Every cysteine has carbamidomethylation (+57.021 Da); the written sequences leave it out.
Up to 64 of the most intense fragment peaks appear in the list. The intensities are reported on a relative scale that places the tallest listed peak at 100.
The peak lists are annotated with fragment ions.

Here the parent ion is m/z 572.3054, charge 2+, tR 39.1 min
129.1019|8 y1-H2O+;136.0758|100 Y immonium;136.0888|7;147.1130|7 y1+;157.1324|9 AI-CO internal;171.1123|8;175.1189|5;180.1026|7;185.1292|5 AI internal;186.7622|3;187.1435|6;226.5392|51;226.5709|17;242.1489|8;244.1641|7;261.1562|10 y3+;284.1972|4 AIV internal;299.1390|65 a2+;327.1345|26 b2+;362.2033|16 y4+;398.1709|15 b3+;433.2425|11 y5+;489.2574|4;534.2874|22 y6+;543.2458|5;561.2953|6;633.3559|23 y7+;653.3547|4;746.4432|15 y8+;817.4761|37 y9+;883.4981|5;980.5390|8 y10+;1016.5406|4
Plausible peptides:
#1 YYAIVTATGGK: almost certain
Mods: none
Chemical formula: C53H82N12O16
Theoretical neutral mass: 1142.5972 Da
Bonds covered: 9 of 10
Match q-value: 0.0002
Source protein: Eukaryotic translation initiation factor 3 subunit A (TIF32, S8FHL2)
Measured neutral mass: 1142.596 Da
Order taken from the database: none

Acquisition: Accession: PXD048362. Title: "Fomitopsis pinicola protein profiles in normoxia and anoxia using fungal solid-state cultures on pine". organism=Fomitopsis pinicola. enzyme=trypsin. Note that the instrument was Orbitrap Exploris 480.